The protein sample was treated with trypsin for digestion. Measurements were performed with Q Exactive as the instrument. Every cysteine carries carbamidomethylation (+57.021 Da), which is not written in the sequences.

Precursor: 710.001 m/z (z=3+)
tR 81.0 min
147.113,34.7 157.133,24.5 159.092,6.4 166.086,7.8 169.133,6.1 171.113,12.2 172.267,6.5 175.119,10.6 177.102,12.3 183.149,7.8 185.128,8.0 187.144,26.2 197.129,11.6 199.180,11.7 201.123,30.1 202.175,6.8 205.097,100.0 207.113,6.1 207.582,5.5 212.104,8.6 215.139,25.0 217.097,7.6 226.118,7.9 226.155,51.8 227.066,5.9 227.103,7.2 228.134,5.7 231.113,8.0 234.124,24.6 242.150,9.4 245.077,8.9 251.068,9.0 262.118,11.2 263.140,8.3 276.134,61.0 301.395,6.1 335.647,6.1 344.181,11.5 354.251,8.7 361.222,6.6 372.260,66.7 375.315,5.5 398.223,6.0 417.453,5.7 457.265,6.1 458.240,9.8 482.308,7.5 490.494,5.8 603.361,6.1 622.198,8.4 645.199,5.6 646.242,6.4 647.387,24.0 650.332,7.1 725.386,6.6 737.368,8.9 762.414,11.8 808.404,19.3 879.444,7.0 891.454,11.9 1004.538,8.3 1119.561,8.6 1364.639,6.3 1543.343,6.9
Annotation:
147.11	y1 +K
372.26	y3 +PK
647.39	y5 +FQ
762.41	y6 +D
891.45	y7 +E
1004.54	y8 +L
1119.56	y9 +D
205.10	b2 +FG
276.13	b3 +A
650.33	b6 +LNF
354.25	y3-H2O
482.31	y4-H2O
242.15	y4-NH3(2+)
177.10	a2
Putative IDs:
- FGALNFDDEDLEDFQPKK [99%]
Chemical formula: C96H138N22O33 | Theoretical neutral mass: 2126.9797 Da | Bond coverage: 10 of 17 | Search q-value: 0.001 | Order not fixed by the main ion series: F1-G2, L4-F6, D7-E9, F14-Q15, P16-K17